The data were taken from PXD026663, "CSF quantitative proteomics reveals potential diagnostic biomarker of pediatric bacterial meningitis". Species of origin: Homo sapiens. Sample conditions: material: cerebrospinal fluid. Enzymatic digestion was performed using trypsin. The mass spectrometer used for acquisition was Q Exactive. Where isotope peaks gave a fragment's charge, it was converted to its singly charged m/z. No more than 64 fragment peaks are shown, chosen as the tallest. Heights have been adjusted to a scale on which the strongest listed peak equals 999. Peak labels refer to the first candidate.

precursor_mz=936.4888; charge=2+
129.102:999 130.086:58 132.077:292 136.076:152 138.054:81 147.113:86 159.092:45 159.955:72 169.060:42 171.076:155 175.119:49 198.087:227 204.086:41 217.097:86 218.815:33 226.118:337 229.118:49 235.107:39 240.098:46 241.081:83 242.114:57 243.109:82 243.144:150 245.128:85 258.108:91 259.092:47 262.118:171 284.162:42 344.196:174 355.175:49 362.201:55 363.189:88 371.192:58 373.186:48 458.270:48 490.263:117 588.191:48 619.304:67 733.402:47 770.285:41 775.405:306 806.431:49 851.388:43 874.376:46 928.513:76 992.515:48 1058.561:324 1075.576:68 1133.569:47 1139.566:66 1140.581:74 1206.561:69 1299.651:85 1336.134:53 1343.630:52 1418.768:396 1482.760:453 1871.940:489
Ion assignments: 147.11 = y1 +K, 362.20 = y3 +NT, 490.26 = y4 +Q, 619.30 = y5 +E, 992.52 = y8 +LM(+15.99)I, 1139.57 = y9 +F, 1482.76 = y12 +PFV, 262.12 = b2 +FN, 733.40 = b6, 1140.58 = b9 +FLM(+15.99), 129.10 = y1-H2O, 130.09 = y1-NH3, 344.20 = y3-H2O, 928.51 = y8-CH4SO, 1075.58 = y9-CH4SO, 1418.77 = y12-CH4SO, 373.19 = b3-NH3, 371.19 = IEQ internal
Assignment: FNKPFVFLM(+15.99)IEQNTK, confident, 99%
Chemical formula: C88H134N20O23S; Precursor mass error: -1.1 ppm; Matched intensity: 42%; Bonds covered: 9 of 14; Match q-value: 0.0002; Protein's organism: Homo sapiens; Neutral mass: 1870.963 Da